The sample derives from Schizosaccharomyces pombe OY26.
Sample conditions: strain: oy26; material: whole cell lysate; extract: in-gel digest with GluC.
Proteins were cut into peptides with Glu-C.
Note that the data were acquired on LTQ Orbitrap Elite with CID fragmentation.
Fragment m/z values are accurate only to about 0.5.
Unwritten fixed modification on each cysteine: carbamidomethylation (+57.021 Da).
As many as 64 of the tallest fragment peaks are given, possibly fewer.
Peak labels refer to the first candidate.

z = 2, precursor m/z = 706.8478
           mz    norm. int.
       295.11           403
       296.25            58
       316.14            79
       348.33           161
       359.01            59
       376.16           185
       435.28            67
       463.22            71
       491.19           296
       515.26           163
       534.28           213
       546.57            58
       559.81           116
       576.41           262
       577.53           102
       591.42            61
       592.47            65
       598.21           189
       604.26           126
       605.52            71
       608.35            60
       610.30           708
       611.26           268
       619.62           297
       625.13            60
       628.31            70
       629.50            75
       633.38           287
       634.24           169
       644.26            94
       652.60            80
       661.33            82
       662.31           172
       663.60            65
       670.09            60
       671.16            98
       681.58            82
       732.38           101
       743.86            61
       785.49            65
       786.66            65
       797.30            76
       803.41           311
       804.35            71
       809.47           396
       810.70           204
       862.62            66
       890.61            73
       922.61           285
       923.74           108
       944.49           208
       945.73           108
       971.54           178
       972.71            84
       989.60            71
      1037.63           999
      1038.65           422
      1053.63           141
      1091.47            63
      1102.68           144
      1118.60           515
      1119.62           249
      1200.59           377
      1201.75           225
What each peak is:
- 295.11: y2
- 610.30: y5
- 809.47: y7
- 922.61: y8
- 1037.63: y9
- 1200.59: y10
- 376.16: b2
- 491.19: b3
- 604.26: b4
- 732.38: b5
- 803.41: b6
- 971.54: b8
- 1118.60: b9
- 559.81: b9^2
- 633.38: b10^2
- 785.49: b6-H2O
- 348.33: a2
- 463.22: a3
- 611.26: y5 iso1
- 804.35: b6 iso1
- 923.74: y8 iso1
- 972.71: b8 iso1
- 1038.65: y9 iso1
- 1119.62: b9 iso1
- 1201.75: y10 iso1
Potential peptides:
#1 [Delta:H(2)C(2)]-WYDIKAPAFFE | 85%
Mods: an acetaldehyde adduct on the N-terminus; Precursor error: -0.1 ppm; Cleavages seen: 9 of 10; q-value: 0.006; Stretches of unproven order: P7-A8